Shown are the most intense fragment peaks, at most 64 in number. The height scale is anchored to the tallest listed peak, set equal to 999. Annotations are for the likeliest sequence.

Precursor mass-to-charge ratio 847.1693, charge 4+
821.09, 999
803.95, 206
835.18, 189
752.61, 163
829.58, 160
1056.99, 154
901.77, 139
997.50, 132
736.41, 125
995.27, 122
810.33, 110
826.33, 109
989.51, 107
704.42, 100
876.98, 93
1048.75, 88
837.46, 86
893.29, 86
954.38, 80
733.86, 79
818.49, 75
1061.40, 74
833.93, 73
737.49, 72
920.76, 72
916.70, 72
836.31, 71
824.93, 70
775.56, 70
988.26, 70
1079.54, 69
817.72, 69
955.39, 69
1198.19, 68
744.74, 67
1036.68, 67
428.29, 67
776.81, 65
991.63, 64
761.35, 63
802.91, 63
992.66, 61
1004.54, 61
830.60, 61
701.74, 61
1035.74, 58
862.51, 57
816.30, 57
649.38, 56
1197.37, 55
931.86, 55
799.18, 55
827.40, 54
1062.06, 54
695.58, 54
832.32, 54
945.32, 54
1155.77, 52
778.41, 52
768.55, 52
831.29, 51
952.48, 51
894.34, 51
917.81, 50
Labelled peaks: 704.42 (y6), 775.56 (y7), 862.51 (y8), 954.38 (y24^3+), 995.27 (b17^2+ or b26^3+), 997.50 (y17^2+ or y25^3+), 1079.54 (b9), 1198.19 (b20^2+)
Interpretation: ASTHETW[Dioxidation]AYGKEQILLQKDYESASLTEVR (confidence 80%)
Neutral mass: 3384.648 Da

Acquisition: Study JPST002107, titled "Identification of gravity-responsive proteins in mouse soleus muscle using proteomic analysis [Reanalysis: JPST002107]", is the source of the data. The biological source of the sample is Mus musculus. Experimental condition: strain: C57BL/6J; material: soleus muscle; treatment: hypergravity. Digest: trypsin. Measured on LTQ Orbitrap Elite. Fragment m/z values are accurate only to about 0.5.